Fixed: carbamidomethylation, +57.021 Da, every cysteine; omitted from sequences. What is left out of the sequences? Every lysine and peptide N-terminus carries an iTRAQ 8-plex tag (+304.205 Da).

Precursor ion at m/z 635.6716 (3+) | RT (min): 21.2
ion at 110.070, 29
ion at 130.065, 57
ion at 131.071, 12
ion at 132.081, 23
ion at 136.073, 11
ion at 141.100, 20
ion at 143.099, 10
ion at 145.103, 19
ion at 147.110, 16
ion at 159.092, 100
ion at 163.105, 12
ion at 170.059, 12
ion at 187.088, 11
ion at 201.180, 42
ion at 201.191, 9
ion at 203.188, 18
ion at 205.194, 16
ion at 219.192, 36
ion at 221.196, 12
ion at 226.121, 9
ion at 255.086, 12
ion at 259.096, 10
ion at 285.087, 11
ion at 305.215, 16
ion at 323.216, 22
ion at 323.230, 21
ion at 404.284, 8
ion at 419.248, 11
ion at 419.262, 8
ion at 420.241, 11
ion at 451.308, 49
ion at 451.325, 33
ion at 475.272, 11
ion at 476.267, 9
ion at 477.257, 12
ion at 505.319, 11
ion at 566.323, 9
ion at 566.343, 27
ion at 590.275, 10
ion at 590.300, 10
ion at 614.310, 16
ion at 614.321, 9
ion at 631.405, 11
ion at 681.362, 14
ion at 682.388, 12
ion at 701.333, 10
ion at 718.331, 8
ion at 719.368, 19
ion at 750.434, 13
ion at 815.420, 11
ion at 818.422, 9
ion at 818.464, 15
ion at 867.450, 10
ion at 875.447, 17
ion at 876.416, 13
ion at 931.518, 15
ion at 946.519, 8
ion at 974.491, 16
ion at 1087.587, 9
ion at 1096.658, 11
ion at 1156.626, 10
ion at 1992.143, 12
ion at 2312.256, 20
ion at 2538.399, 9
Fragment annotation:
719.368,y7
818.422,y8 +V
931.518,y9 +L
420.241,b1 +N[Deamidated]
477.257,b2 +G
614.321,b3 +H
875.447,b5 +FN
974.491,b6 +V
1087.587,b7 +L
110.070,imm(H)
305.215,intact tag
Best candidate: N[Deamidated]GHFNVLVATDVASR
Estimated confidence: moderate
Observed mass: 1903.993 Da

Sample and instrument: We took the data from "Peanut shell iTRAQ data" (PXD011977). The sample under study is from Arachis hypogaea. Conditions of this sample: run type: fraction series; material: shell; extract: high-pH reversed-phase peptide fraction; itraq channels: mixed treatment conditions. Protease used: trypsin. Analysis was carried out on TripleTOF 5600.